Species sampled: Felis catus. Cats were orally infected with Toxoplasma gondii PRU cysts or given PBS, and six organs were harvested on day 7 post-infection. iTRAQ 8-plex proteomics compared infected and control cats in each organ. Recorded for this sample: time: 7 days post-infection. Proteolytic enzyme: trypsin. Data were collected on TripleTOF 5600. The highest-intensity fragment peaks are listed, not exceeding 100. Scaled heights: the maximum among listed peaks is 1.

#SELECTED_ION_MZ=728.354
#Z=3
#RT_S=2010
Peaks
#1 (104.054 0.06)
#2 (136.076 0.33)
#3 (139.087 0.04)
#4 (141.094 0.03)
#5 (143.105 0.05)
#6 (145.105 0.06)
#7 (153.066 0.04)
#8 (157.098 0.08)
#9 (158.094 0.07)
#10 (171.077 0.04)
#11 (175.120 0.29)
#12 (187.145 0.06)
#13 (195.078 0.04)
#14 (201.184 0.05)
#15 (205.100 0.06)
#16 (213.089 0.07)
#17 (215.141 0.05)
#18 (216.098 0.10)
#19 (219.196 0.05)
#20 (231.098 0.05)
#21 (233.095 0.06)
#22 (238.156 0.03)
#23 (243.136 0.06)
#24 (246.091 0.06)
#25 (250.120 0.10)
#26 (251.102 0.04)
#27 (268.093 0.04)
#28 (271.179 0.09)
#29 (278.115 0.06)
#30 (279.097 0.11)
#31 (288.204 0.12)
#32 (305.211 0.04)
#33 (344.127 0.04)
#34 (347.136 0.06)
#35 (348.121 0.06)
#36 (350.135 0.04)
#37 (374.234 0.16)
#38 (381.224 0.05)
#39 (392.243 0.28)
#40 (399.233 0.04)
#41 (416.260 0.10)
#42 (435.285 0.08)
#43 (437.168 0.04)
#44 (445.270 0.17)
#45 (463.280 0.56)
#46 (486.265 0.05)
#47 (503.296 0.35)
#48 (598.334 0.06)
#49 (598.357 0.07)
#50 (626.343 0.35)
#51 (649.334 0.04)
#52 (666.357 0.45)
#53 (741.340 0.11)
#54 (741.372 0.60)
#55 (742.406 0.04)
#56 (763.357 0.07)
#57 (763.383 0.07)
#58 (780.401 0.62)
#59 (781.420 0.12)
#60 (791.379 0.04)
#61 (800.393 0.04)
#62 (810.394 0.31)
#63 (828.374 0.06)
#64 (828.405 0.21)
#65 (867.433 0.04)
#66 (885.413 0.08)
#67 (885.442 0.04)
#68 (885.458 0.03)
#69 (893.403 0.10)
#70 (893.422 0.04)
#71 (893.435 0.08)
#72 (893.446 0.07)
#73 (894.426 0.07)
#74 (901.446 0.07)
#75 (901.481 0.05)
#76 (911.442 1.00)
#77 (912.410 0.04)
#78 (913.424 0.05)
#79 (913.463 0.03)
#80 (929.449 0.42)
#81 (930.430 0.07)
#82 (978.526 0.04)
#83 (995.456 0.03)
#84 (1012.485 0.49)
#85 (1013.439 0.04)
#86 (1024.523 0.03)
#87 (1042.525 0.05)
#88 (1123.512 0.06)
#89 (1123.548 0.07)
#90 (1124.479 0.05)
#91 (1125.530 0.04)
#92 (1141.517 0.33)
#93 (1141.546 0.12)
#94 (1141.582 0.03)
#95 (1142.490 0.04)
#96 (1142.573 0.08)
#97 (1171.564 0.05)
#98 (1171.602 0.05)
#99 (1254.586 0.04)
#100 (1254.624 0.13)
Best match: [+304.2054]-SAYDSTIETMNYSQIR
Conf.: 99%
Mods: an iTRAQ 8-plex tag on the N-terminus
Chemical formula: C86[13C]7H147N24[15N]O33S
Calculated monoisotopic mass: 2182.0519 Da
Backbone bonds with an ion: 15 of 15
From protein: ATP-citrate synthase (ACLY, A0ABI8A244)
Species: Felis catus
Matched peaks: Imm-M 104.05 | Imm-Y 136.08 | y(1)-NH3 158.09 | y(1) 175.12 | internal TM-CO 205.10 | internal ET-H2O 213.09 | internal SQ 216.10 | internal ET 231.10 | internal TM 233.10 | internal MN 246.09 | internal NY-CO 250.12 | internal YS 251.10 | y(2)-NH3 271.18 | internal NY 278.12 | internal YD 279.10 | y(2) 288.20 | tag ion 305.21 | internal TMN 347.14 | internal AYD 350.14 | b(1) 392.24 | y(3)-NH3 399.23 | y(3) 416.26 | a(2) 435.29 | internal AYDS 437.17 | b(2)-H2O 445.27 | b(2) 463.28 | y(4)-NH3 486.27 | y(4) 503.30 | a(3) 598.36 | b(3) 626.34 | y(5)-NH3 649.33 | y(5) 666.36 | b(4) 741.37 | y(6)-NH3 763.38 | y(6) 780.40 | b(5)-H2O 810.39 | b(5) 828.41 | y(7)-H2O 893.44 | y(7)-NH3 894.43 | y(7) 911.44 | b(6) 929.45 | y(8)-NH3 995.46 | y(8) 1012.49 | b(7)-H2O 1024.52 | b(7) 1042.53 | y(9)-H2O 1123.51 | y(9) 1141.52 | b(8) 1171.56 | y(10) 1254.62